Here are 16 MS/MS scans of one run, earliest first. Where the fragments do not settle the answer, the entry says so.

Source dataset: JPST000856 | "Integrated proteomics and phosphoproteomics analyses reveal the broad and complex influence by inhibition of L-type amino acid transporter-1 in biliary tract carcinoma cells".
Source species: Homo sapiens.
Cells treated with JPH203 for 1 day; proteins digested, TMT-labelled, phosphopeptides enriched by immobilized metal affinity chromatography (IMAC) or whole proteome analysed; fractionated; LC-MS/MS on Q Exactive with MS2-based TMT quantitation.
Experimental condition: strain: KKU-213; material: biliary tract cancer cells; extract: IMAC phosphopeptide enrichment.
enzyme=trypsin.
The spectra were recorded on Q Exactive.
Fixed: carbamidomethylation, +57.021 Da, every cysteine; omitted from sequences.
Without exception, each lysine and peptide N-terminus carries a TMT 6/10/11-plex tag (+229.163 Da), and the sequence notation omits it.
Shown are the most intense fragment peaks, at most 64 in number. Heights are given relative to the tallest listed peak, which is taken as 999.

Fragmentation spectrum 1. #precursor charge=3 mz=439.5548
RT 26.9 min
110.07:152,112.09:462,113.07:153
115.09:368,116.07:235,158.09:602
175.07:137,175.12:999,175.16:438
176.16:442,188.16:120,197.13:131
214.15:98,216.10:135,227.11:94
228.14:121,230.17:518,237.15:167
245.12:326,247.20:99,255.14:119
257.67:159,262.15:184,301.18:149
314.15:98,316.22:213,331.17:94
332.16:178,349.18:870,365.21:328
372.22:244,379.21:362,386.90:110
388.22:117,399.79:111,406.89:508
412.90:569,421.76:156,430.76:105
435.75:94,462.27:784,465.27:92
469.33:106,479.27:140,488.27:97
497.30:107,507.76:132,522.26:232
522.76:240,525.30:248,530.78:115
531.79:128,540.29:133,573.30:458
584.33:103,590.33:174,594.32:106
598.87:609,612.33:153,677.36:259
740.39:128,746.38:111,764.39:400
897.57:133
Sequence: S[Phospho]RSSQLSSR
Posterior probability: 85%
Other candidates: SRS[Phospho]SQLSSR 10%
Positional isomers that this scan does not fully resolve.
Mass error: -1.7 ppm | Organism: Homo sapiens | Residues whose order the peaks leave open: S1-R2
Ion assignments (first sequence):
- 112.09: imm R-NH3
- 158.09: y1-NH3
- 175.07: SS internal
- 175.12: y1
- 216.10: SQ internal
- 230.17: cleaved tag
- 245.12: y2-NH3
- 262.15: y2
- 331.17: y3-H2O
- 332.16: y3-NH3
- 349.18: y3
- 379.21: b5-H3PO4^2
- 406.89: parent-H3PO4^3
- 435.75: b6-H3PO4^2
- 462.27: y4
- 479.27: b7-H3PO4^2
- 573.30: y5-NH3
- 590.33: y5
- 677.36: y6
- 746.38: y7-H2O
- 764.39: y7

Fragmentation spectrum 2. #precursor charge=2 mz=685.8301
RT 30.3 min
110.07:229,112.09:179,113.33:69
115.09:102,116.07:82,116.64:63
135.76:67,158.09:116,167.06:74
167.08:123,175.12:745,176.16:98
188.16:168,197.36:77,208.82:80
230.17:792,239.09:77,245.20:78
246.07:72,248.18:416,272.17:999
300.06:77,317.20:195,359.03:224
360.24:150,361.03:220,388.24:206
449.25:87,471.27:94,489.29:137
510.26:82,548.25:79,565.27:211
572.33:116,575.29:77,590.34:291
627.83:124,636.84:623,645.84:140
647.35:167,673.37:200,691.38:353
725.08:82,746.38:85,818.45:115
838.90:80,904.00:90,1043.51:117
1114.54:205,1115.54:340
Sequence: SATTTPSGS[Phospho]PR
Posterior probability: 85%
Other candidates: SATTTPS[Phospho]GSPR 10%
Positional isomers that this scan does not fully resolve.
Mass error: +1.1 ppm | Organism: Homo sapiens | Residues whose order the peaks leave open: P6-S9
Ion assignments (first sequence):
- 112.09: imm R-NH3
- 158.09: y1-NH3
- 175.12: y1
- 230.17: cleaved tag
- 272.17: y2
- 317.20: b1
- 360.24: a2
- 388.24: b2
- 471.27: b3-H2O
- 489.29: b3
- 572.33: b4-H2O
- 590.34: b4
- 636.84: parent-H3PO4^2
- 673.37: b5-H2O
- 691.38: b5

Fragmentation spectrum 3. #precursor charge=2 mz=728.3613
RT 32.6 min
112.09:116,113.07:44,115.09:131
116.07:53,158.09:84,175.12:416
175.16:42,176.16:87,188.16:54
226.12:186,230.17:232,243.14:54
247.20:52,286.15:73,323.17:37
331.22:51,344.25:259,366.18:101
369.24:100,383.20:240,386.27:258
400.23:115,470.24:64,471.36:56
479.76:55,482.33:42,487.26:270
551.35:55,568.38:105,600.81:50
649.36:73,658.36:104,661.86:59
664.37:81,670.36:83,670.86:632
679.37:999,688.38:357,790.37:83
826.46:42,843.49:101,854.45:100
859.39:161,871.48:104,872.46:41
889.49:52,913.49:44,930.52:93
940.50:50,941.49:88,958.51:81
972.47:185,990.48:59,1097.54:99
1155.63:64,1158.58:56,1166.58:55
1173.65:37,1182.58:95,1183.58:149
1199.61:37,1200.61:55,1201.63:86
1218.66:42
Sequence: RLS[Phospho]SSESPQR
Posterior probability: 90%
Other candidates: RLSSS[Phospho]ESPQR 5%
Positional isomers that this scan does not fully resolve.
Mass error: -0.1 ppm | Organism: Homo sapiens | Residues whose order the peaks leave open: L2-S3, S4-E6, P8-Q9
Ion assignments (first sequence):
- 112.09: imm R-NH3
- 158.09: y1-NH3
- 175.12: y1
- 226.12: PQ internal
- 230.17: cleaved tag
- 286.15: y2-NH3
- 383.20: y3-NH3
- 386.27: b1
- 400.23: y3
- 470.24: y4-NH3
- 471.36: a2
- 479.76: b7-H3PO4^2
- 482.33: b2-NH3
- 487.26: y4
- 568.38: b3-H3PO4
- 679.37: parent-H3PO4^2
- 790.37: y7
- 859.39: y8-H3PO4
- 871.48: b6-H3PO4
- 958.51: b7-H3PO4
- 972.47: y9-H3PO4

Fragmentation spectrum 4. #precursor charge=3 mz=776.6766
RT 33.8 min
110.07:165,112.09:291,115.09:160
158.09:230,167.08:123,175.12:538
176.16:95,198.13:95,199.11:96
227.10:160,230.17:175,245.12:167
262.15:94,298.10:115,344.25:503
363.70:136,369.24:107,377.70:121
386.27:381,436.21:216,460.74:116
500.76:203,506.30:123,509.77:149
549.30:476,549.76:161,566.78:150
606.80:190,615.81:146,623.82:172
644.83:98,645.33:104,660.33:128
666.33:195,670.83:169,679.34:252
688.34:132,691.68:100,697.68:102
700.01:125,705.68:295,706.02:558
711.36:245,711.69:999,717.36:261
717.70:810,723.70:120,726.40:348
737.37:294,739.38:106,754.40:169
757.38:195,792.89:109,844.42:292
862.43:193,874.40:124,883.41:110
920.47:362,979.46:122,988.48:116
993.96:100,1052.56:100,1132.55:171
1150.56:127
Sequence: RHCAPS[Phospho]PDRS[Phospho]PELSSSR
Posterior probability: 70%
Other candidates: RHCAPS[Phospho]PDRSPELSS[Phospho]SR 15%; RHCAPS[Phospho]PDRSPELS[Phospho]SSR 10%
Positional isomers that this scan does not fully resolve.
Organism: Homo sapiens
Ion assignments (first sequence):
- 110.07: imm H
- 112.09: imm R-NH3
- 158.09: y1-NH3
- 175.12: y1
- 230.17: cleaved tag
- 245.12: y2-NH3
- 262.15: y2
- 377.70: b4^2
- 386.27: b1
- 436.21: y4
- 460.74: b6-H3PO4^2
- 500.76: y9-H3PO4^2
- 506.30: b2-NH3
- 549.30: y5
- 566.78: b8-H3PO4^2
- 606.80: y11-H3PO4^2
- 644.83: b9-H3PO4^2
- 645.33: b9-H3PO4^2 iso1
- 660.33: y6-H2O
- 666.33: b3-NH3
- 726.40: a4
- 737.37: b4-NH3
- 754.40: b4
- 757.38: y7-H2O
- 844.42: y8-H3PO4
- 920.47: b6-H3PO4
- 1132.55: b8-H3PO4

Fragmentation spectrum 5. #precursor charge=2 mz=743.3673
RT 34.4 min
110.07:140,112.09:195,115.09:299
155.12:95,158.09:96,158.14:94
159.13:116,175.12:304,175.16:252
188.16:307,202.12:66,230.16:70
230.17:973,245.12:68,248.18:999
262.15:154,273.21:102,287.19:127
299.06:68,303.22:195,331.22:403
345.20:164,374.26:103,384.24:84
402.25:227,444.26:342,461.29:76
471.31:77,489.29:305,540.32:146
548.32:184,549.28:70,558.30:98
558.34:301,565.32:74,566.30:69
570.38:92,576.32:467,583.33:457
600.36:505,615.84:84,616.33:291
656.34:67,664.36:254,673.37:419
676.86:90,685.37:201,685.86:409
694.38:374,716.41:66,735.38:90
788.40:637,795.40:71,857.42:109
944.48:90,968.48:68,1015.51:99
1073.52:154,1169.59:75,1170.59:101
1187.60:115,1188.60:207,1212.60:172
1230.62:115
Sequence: TASSPDS[Phospho]LRSR
Posterior probability: 98%
Mass error: +0.9 ppm | Residues whose order the peaks leave open: S7-R9
Ion assignments:
- 112.09: imm R-NH3
- 158.09: y1-NH3
- 175.12: y1
- 230.17: cleaved tag
- 245.12: y2-NH3
- 262.15: y2
- 303.22: a1
- 331.22: b1
- 374.26: a2
- 384.24: b2-H2O
- 402.25: b2
- 461.29: a3
- 489.29: b3
- 548.32: a4
- 576.32: b4
- 600.36: y5-H3PO4
- 673.37: b5
- 694.38: parent-H3PO4^2
- 788.40: b6
- 857.42: b7-H3PO4

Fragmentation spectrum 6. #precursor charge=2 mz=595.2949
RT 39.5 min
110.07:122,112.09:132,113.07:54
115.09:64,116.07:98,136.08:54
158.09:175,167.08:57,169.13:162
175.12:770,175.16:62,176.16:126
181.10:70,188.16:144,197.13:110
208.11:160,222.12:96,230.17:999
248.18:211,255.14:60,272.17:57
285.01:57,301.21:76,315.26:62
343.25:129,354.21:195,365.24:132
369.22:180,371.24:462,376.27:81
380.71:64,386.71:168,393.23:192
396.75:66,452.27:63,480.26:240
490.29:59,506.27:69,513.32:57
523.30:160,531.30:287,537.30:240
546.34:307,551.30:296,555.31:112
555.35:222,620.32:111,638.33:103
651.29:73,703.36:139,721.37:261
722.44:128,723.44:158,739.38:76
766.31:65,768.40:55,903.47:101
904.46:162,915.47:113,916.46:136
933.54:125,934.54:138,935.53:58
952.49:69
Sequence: YSAST[Phospho]PVR
Posterior probability: 95%
Mass error: +0.8 ppm | Organism: Homo sapiens | Residues whose order the peaks leave open: P6-V7
Ion assignments:
- 112.09: imm R-NH3
- 136.08: imm Y
- 158.09: y1-NH3
- 175.12: y1
- 230.17: cleaved tag
- 354.21: y3-NH3
- 365.24: a1
- 371.24: y3
- 393.23: b1
- 452.27: a2
- 480.26: b2
- 523.30: a3
- 551.30: b3
- 620.32: b4-H2O
- 638.33: b4
- 721.37: b5-H3PO4

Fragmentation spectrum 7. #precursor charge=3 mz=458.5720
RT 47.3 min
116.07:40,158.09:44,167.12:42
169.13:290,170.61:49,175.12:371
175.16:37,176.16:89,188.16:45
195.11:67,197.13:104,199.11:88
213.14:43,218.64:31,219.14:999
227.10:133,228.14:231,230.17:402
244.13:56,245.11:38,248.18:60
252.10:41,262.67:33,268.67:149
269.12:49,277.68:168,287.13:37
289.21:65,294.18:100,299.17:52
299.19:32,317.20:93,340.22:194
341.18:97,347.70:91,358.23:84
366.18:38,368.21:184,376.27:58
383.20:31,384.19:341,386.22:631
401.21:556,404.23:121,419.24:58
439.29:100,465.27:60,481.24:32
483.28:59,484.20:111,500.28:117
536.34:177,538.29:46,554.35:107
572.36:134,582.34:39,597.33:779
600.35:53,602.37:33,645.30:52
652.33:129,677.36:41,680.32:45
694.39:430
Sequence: SS[Phospho]PVPPVPER
Posterior probability: 98%
Mass error: -0.9 ppm | Organism: Homo sapiens | Residues whose order the peaks leave open: P3-V4, P8-E9
Ion assignments:
- 158.09: y1-NH3
- 167.12: PP-CO internal
- 169.13: PV-CO internal
- 175.12: y1
- 195.11: PP internal
- 197.13: PV internal
- 199.11: PE-CO internal
- 227.10: PE internal
- 230.17: cleaved tag
- 287.13: y2-NH3
- 289.21: a1
- 294.18: PVP internal
- 299.17: y5^2
- 317.20: b1
- 347.70: y6^2
- 383.20: y3-H2O
- 384.19: y3-NH3
- 386.22: b2-H3PO4
- 401.21: y3
- 483.28: b3-H3PO4
- 484.20: b2
- 500.28: y4
- 582.34: b4-H3PO4
- 597.33: y5
- 652.33: a4
- 677.36: y6-NH3
- 680.32: b4
- 694.39: y6

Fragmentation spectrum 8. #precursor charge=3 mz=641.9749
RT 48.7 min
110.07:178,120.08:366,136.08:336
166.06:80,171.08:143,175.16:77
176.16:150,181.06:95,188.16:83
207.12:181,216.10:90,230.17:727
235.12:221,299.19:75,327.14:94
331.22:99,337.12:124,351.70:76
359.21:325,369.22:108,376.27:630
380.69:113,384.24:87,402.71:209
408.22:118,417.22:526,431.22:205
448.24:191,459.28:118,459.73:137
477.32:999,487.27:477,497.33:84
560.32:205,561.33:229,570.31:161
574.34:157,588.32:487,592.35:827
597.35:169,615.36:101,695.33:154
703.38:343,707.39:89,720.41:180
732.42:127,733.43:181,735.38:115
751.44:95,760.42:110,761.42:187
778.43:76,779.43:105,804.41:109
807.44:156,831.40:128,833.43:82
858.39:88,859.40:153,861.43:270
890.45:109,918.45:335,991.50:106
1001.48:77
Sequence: EQTFS[Phospho]GGTSQDTK
Posterior probability: 99%
Mass error: +0.0 ppm | Organism: Homo sapiens | Residues whose order the peaks leave open: S5-T8
Ion assignments:
- 120.08: imm F
- 216.10: SQ internal
- 230.17: cleaved tag
- 331.22: a1
- 351.70: y4-H2O^2
- 359.21: b1
- 376.27: y1
- 459.28: a2
- 477.32: y2
- 487.27: b2
- 560.32: a3
- 570.31: b3-H2O
- 574.34: y3-H2O
- 588.32: b3
- 592.35: y3
- 703.38: y4-NH3
- 707.39: a4
- 720.41: y4
- 735.38: b4
- 804.41: b5-H3PO4
- 807.44: y5
- 861.43: b6-H3PO4
- 918.45: b7-H3PO4

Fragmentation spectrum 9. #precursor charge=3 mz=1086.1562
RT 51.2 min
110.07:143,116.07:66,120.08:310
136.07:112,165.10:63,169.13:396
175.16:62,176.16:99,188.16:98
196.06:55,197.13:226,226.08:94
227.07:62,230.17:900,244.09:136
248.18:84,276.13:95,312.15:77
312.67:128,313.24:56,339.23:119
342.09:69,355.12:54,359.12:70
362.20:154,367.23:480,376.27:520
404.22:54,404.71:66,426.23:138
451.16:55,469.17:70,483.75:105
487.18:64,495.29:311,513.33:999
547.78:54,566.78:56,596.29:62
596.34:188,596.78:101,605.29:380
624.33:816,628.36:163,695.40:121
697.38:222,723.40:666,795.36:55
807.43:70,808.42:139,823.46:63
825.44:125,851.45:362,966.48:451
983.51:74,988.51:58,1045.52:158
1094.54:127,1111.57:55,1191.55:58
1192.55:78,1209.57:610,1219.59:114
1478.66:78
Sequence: HQEVQDQDPVFQGSDSSGYQS[Phospho]DHK
Posterior probability: 99%
Mass error: -1.4 ppm | Organism: Homo sapiens | Residues whose order the peaks leave open: P9-Q20
Ion assignments:
- 110.07: imm H
- 120.08: imm F
- 136.07: imm Y
- 169.13: PV-CO internal
- 197.13: PV internal
- 230.17: cleaved tag
- 244.09: QD internal
- 276.13: FQ internal
- 312.15: DPV internal
- 312.67: b3^2
- 339.23: a1
- 359.12: DQD internal
- 362.20: b4^2
- 367.23: b1
- 376.27: y1
- 426.23: b5^2
- 483.75: b6^2
- 487.18: QDQD internal
- 495.29: b2
- 513.33: y2
- 547.78: b7^2
- 566.78: y8-H3PO4^2
- 596.29: b8-H2O^2
- 596.34: a3
- 596.78: b8-NH3^2
- 605.29: b8^2
- 624.33: b3
- 628.36: y3
- 695.40: a4
- 697.38: y4-H3PO4
- 723.40: b4
- 795.36: y4
- 823.46: a5
- 825.44: y5-H3PO4
- 851.45: b5
- 966.48: b6
- 988.51: y6-H3PO4
- 1045.52: y7-H3PO4
- 1094.54: b7
- 1191.55: b8-H2O
- 1192.55: b8-NH3
- 1209.57: b8
- 1219.59: y9-H3PO4
- 1478.66: y12-H3PO4

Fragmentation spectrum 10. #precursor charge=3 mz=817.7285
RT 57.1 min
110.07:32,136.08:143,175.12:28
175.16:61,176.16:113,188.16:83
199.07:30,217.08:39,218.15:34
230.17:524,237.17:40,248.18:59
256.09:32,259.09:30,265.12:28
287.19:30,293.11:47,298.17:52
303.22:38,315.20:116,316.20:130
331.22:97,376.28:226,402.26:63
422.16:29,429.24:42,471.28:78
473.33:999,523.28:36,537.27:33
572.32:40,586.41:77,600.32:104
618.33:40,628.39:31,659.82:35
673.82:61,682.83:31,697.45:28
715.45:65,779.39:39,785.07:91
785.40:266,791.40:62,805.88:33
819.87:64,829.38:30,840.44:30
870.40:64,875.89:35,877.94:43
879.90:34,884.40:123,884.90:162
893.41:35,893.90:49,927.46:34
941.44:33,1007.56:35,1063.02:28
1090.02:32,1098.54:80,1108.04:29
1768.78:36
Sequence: TASET[Phospho]RSEGSEYEEIPK
Posterior probability: 60%
Other candidates: TAS[Phospho]ETRSEGSEYEEIPK 35%
Positional isomers that this scan does not fully resolve.
Organism: Homo sapiens
Ion assignments (first sequence):
- 136.08: imm Y
- 199.07: SE-H2O internal
- 217.08: SE internal
- 230.17: cleaved tag
- 237.17: y2^2
- 259.09: EE internal
- 265.12: EY-CO internal
- 293.11: EY internal
- 303.22: a1
- 331.22: b1
- 376.28: y1
- 402.26: b2
- 422.16: EYE internal
- 429.24: b6-H3PO4^2
- 471.28: b3-H2O
- 473.33: y2
- 537.27: b8-H3PO4^2
- 586.41: y3
- 600.32: b4-H2O
- 618.33: b4
- 673.82: b11-H3PO4^2
- 697.45: y4-H2O
- 715.45: y4
- 785.07: parent-H3PO4^3
- 819.87: b13-H3PO4^2
- 884.40: b14-H3PO4^2
- 884.90: b14-H3PO4^2 iso1
- 1007.56: y6

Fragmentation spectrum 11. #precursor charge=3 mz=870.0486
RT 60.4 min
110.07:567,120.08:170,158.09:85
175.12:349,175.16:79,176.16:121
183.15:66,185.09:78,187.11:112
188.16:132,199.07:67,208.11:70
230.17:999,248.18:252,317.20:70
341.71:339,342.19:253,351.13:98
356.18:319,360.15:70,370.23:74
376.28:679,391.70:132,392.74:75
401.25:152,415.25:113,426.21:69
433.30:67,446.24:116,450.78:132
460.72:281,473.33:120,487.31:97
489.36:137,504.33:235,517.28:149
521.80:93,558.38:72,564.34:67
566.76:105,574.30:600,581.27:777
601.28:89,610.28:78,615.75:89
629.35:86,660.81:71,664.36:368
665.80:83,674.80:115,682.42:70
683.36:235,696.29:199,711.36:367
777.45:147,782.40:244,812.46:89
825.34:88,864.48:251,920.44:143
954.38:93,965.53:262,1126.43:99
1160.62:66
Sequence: SEAGHAS[Phospho]S[Phospho]PDSEVTSLCQK
Posterior probability: 95%
Mass error: -3.5 ppm | Organism: Homo sapiens | Residues whose order the peaks leave open: S7-V13
Ion assignments:
- 110.07: imm H
- 230.17: cleaved tag
- 317.20: b1
- 356.18: b5^2
- 376.28: y1
- 391.70: b6^2
- 426.21: b7-H3PO4^2
- 446.24: b2
- 487.31: y2-NH3
- 504.33: y2
- 517.28: b3
- 574.30: b4
- 615.75: b10-H3PO4^2
- 664.36: y3
- 683.36: a5
- 711.36: b5
- 777.45: y4
- 782.40: b6
- 864.48: y5
- 965.53: y6

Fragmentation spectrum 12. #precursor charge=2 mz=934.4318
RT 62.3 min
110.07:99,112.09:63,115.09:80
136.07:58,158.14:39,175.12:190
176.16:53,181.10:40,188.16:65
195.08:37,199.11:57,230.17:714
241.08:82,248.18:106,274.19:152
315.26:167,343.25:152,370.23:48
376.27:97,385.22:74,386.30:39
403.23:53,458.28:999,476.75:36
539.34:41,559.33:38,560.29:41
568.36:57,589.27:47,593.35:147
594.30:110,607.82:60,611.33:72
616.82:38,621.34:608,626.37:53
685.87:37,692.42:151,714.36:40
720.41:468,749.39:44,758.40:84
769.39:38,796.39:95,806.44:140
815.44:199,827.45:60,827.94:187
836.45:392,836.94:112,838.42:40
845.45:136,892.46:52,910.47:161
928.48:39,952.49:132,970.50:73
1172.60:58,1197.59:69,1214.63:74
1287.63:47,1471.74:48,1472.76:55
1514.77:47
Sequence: LDYVPS[Phospho]SAS[Phospho]REVR
Posterior probability: 45%
Other candidates: LDYVPS[Phospho]S[Phospho]ASREVR 35%; LDYVPSS[Phospho]AS[Phospho]REVR 20%
Positional isomers that this scan does not fully resolve.
Organism: Homo sapiens
Ion assignments (first sequence):
- 112.09: imm R-NH3
- 136.07: imm Y
- 175.12: y1
- 230.17: cleaved tag
- 274.19: y2
- 315.26: a1
- 343.25: b1
- 385.22: y3-H2O
- 403.23: y3
- 458.28: b2
- 559.33: y4
- 593.35: a3
- 621.34: b3
- 692.42: a4
- 720.41: b4

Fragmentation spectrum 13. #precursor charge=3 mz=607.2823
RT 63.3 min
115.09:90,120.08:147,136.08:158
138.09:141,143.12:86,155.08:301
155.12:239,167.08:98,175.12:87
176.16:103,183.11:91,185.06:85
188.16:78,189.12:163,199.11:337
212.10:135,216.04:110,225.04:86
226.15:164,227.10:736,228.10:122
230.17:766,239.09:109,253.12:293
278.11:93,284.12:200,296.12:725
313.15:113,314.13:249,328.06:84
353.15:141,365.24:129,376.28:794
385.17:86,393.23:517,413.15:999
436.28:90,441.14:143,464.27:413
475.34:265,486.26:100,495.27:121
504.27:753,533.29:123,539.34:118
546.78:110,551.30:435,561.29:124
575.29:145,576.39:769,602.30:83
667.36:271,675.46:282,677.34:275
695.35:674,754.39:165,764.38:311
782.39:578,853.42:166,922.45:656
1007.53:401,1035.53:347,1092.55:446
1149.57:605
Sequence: YASGSSAS[Phospho]LGGPESAVA
Posterior probability: 99%
Mass error: +0.6 ppm | Organism: Homo sapiens | Residues whose order the peaks leave open: G4-S5, S8-A15, V16-A17
Ion assignments:
- 136.08: imm Y
- 189.12: y2
- 212.10: GGP internal
- 230.17: cleaved tag
- 284.12: GPE internal
- 296.12: PES-H2O internal
- 314.13: PES internal
- 365.24: a1
- 385.17: PESA internal
- 393.23: b1
- 436.28: a2
- 464.27: b2
- 533.29: b3-H2O
- 551.30: b3
- 667.36: a5
- 677.34: b5-H2O
- 695.35: b5
- 754.39: a6
- 764.38: b6-H2O
- 782.39: b6
- 853.42: b7
- 922.45: b8-H3PO4
- 1035.53: b9-H3PO4
- 1092.55: b10-H3PO4
- 1149.57: b11-H3PO4

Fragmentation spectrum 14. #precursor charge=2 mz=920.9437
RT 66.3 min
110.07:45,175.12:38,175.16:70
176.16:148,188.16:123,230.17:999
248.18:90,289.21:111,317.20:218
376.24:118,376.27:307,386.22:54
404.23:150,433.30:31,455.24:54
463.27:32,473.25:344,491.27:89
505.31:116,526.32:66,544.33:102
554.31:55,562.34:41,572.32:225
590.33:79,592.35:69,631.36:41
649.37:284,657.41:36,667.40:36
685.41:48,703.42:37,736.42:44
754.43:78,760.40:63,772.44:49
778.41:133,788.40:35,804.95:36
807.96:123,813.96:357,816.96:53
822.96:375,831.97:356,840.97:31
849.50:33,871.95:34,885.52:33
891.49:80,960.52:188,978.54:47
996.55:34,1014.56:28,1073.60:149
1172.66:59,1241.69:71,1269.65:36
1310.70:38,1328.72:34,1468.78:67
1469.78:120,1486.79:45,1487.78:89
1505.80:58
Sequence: SSS[Phospho]VLS[Phospho]LEGSEK
Posterior probability: 95%
Mass error: +3.0 ppm | Organism: Homo sapiens | Residues whose order the peaks leave open: S3-S6
Ion assignments:
- 230.17: cleaved tag
- 289.21: a1
- 317.20: b1
- 376.24: a2
- 376.27: y1
- 386.22: b2-H2O
- 404.23: b2
- 473.25: b3-H3PO4
- 505.31: y2
- 572.32: b4-H3PO4
- 592.35: y3
- 631.36: y4-H2O
- 649.37: y4
- 685.41: b5-H3PO4
- 760.40: y5-H2O
- 778.41: y5
- 871.95: parent-H3PO4^2
- 891.49: y6
- 960.52: y7-H3PO4
- 1073.60: y8-H3PO4
- 1172.66: y9-H3PO4

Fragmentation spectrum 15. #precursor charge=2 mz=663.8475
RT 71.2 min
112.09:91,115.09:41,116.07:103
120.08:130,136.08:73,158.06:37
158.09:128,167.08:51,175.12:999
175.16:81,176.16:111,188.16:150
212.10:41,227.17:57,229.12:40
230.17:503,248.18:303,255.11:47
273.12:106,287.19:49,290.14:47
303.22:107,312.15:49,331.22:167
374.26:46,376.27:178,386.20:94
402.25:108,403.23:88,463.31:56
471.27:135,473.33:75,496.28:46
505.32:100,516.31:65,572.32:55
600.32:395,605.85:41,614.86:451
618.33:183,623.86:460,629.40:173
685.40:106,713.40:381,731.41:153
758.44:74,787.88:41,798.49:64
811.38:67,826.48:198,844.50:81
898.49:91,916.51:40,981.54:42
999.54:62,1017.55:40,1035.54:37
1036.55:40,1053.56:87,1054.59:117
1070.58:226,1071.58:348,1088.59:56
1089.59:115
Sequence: TAS[Phospho]ELLLDR
Posterior probability: 99%
Mass error: +0.7 ppm | Organism: Homo sapiens | Residues whose order the peaks leave open: none
Ion assignments:
- 112.09: imm R-NH3
- 158.09: y1-NH3
- 175.12: y1
- 227.17: LL internal
- 229.12: LD internal
- 230.17: cleaved tag
- 273.12: y2-NH3
- 290.14: y2
- 303.22: a1
- 331.22: b1
- 374.26: a2
- 386.20: y3-NH3
- 402.25: b2
- 403.23: y3
- 471.27: b3-H3PO4
- 516.31: y4
- 600.32: b4-H3PO4
- 614.86: parent-H3PO4^2
- 629.40: y5
- 713.40: b5-H3PO4
- 758.44: y6
- 811.38: b5
- 826.48: b6-H3PO4
- 898.49: y8-H3PO4
- 1054.59: b8-H3PO4

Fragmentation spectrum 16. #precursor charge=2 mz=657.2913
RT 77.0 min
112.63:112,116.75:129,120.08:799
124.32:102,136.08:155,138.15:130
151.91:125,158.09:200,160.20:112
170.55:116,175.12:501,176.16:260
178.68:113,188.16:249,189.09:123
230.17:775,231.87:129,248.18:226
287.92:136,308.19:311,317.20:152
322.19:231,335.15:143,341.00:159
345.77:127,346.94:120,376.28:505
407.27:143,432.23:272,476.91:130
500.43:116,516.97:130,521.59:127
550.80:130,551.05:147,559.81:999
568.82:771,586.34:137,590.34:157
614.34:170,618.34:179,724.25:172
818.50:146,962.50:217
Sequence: SDS[Phospho]LLS[Phospho]FR
Posterior probability: 98%
Mass error: +0.9 ppm | Organism: Homo sapiens | Residues whose order the peaks leave open: S3-S6
Ion assignments:
- 120.08: imm F
- 158.09: y1-NH3
- 175.12: y1
- 230.17: cleaved tag
- 317.20: b1
- 322.19: y2
- 432.23: b2
- 614.34: b4-H3PO4